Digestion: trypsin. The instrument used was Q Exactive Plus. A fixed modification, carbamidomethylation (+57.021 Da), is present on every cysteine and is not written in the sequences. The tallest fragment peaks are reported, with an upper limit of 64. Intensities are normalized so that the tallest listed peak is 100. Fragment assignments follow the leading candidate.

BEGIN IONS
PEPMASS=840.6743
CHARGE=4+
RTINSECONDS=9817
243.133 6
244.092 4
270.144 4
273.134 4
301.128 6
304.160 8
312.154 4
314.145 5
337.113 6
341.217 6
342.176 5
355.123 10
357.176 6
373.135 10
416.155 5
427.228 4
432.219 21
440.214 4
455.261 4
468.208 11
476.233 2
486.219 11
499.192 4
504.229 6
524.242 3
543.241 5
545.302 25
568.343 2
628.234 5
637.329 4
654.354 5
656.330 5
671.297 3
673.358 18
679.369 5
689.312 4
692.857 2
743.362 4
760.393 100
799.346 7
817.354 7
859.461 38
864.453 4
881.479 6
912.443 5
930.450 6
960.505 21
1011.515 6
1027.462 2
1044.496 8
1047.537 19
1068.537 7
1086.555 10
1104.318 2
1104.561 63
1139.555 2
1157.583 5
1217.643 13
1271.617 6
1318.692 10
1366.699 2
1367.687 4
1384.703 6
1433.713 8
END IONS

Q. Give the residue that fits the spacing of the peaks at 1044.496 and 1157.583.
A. The gap comes to 113.087. The residue that fits is leucine or isoleucine (L/I), residue mass 113.084.

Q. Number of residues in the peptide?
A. The peptide is 30 residues long.

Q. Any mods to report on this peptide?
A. None.

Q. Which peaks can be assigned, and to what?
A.
304.16	y_2 +ER
432.22	y_3 +Q
545.30	y_4 +L
673.36	y_5 +Q
760.39	y_6 +S
859.46	y_7 +V
960.51	y_8 +T
1047.54	y_9 +S
1104.56	y_10 +G
1217.64	y_11 +L
1318.69	y_12 +T
1433.71	y_13 +D
504.23	b_5
689.31	b_7 +GQ
930.45	b_9 +QL
1044.50	b_10 +N
1157.58	b_11 +L
1271.62	b_12 +N
1384.70	b_13 +L
656.33	y_5-17
743.36	y_6-17
1086.56	y_10-18
373.14	b_4-18
486.22	b_5-18
543.24	b_6-18
671.30	b_7-18
912.44	b_9-18
1027.46	b_10-17
1139.56	b_11-18
1366.70	b_13-18
1367.69	b_13-17
476.23	a_5
243.13	LE internal
244.09	EN internal
273.13	NW-28 internal
301.13	NW internal
314.15	GQQ internal
341.22	LNL internal
342.18	NLN internal
357.18	LEN internal
416.16	NWD internal
427.23	LGQQ internal
455.26	LNLN internal

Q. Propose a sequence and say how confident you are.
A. ESSSLGQQLNLNLLENWDTLGSTVSQLQER [99%]

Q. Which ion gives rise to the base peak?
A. For m/z 760.393, the assignment is y_6: the last 6 residues (SQLQER), charge 1+.

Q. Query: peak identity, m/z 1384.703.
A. For m/z 1384.703, the assignment is b_13: the first 13 residues (ESSSLGQQLNLNL), charge 1+.